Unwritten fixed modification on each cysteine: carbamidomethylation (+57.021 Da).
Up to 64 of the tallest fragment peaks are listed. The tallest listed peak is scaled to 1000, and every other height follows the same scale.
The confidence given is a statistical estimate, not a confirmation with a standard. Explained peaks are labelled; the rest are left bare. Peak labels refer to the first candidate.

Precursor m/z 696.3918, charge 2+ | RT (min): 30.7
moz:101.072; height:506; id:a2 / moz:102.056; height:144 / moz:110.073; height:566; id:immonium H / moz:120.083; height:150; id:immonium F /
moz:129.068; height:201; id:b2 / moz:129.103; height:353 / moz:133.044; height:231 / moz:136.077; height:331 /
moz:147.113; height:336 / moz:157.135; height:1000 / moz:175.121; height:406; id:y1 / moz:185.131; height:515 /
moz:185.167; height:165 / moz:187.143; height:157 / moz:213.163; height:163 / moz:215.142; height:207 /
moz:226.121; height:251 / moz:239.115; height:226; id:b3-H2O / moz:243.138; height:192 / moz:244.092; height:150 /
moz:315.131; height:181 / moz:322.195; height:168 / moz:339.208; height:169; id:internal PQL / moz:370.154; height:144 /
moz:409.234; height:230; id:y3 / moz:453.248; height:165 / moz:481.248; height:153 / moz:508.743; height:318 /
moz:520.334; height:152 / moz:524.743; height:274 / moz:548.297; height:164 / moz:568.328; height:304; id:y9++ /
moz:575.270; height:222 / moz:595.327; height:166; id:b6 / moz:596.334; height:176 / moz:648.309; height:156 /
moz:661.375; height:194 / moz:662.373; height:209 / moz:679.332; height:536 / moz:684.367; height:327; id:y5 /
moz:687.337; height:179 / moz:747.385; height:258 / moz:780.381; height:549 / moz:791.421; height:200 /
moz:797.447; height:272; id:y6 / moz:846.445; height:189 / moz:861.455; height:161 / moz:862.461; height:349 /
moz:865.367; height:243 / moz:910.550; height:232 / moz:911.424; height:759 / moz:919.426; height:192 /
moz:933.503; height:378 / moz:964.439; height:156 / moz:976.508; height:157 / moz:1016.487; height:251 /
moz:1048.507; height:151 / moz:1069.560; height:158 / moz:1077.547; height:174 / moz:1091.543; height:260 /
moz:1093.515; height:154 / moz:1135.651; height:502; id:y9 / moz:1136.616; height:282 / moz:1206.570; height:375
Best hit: GAQPQLIFQPHR
Assignment confidence: 70%

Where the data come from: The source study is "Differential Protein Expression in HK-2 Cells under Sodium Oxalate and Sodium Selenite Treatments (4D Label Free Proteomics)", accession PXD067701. The sample material stems from Homo sapiens. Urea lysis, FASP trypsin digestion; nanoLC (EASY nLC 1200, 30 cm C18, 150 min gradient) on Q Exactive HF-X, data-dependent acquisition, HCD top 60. Experimental condition: strain: HK-2; material: cells; treatment: sodium oxalate. Proteins were proteolysed with trypsin. Precursors were fragmented using HCD.